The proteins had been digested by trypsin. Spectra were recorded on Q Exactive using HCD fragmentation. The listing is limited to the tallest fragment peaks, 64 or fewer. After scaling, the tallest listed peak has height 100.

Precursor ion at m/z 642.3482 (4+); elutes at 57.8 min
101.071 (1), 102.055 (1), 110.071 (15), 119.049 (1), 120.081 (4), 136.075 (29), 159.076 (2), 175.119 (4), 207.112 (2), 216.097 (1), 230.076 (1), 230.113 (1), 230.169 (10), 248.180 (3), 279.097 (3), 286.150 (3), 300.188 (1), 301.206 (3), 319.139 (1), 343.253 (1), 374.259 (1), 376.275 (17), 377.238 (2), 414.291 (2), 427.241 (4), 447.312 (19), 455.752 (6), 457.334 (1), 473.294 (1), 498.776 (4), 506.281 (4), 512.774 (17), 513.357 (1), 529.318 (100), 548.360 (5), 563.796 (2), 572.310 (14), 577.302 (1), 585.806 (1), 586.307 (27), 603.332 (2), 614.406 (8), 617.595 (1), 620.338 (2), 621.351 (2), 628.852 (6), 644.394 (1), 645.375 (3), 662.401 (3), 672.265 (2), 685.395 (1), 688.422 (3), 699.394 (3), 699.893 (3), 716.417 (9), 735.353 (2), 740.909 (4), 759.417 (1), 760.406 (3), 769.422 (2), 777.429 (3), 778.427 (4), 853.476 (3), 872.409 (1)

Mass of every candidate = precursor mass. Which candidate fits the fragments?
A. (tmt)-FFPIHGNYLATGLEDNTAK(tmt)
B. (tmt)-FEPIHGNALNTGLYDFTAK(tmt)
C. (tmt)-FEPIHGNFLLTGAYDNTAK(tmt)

Answer: C
Number of matched b and y ions: 7 for A, 12 for B and 16 for C.

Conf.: very high, 99%
Peaks accounted for: y1 376.275, y2 447.312, y3 548.360, y4 662.401, y5 777.429, b1 377.238, b2 506.281, b3 603.332, b4 716.417, b5 853.476, b5(2+) 427.241, b6(2+) 455.752, b7(2+) 512.774, b8(2+) 586.307, b10(2+) 699.394, b12(2+) 778.427, y4-18 644.394, y4-17 645.375, y5-18 759.417, y5-17 760.406, b8-18(2+) 577.302, b11-18(2+) 740.909, b12-18(2+) 769.422, a4 688.422, internal TG 159.076, internal NT 216.097, internal DN 230.076, internal TGA 230.113, internal YD 279.097, internal GNF 319.139, imm E 102.055, imm H 110.071, imm F 120.081, imm Y 136.075, tag ion 230.169, b10(2+) 13C 699.893